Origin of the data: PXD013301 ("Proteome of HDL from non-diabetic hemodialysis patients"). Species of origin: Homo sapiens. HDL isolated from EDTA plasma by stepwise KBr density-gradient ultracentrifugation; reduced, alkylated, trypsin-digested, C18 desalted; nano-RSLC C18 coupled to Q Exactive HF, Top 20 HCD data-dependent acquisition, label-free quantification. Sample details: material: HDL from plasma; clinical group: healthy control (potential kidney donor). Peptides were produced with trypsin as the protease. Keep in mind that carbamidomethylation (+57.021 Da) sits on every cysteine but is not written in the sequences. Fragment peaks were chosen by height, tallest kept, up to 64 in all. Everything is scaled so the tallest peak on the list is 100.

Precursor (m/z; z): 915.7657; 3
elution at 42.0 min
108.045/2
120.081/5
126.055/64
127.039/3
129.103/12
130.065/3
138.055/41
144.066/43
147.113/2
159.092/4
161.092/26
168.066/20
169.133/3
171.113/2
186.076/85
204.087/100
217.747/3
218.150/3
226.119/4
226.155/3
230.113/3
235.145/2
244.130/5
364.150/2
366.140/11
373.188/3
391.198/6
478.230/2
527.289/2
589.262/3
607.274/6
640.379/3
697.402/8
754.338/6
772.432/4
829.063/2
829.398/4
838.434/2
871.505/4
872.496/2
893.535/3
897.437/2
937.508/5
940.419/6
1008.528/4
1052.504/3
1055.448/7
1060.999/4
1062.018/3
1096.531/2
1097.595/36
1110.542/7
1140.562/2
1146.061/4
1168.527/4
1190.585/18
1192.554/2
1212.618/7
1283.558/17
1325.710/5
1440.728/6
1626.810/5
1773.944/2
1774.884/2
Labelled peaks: 161.09 -> y2 +AA, 772.43 -> y8, 871.51 -> y9 +V, 1097.60 -> y11 +PE, 1212.62 -> y12 +D, 1325.71 -> y13 +L, 1440.73 -> y14 +D, 1626.81 -> y15 +W, 244.13 -> b2 +DK, 391.20 -> b3 +F, 478.23 -> b4 +S, 607.27 -> b5 +E, 754.34 -> b6 +F, 940.42 -> b7 +W, 1055.45 -> b8 +D, 1168.53 -> b9 +L, 1283.56 -> b10 +D, 1061.00 -> b18^2, 1110.54 -> b19^2 +V, 1146.06 -> b20^2 +A, 226.12 -> b2-H2O, 373.19 -> b3-H2O, 589.26 -> b5-H2O, 138.06 -> ox HexNAc fragment, 144.07 -> ox HexNAc fragment, 168.07 -> ox HexNAc-2H2O, 186.08 -> ox HexNAc-H2O, 204.09 -> ox HexNAc, 366.14 -> ox HexHexNAc, 1190.59 -> Y0^2, 171.11 -> internal AV, 364.15 -> internal FSE, 120.08 -> Imm-F, 159.09 -> Imm-W
Suggested sequence: DKFSEFWDLDPEVRPTSAVAA plus O-linked sugar of composition HexNAc1Hex1 (+365.132 Da), site not determined (90%)
Precursor neutral mass: 2744.275 Da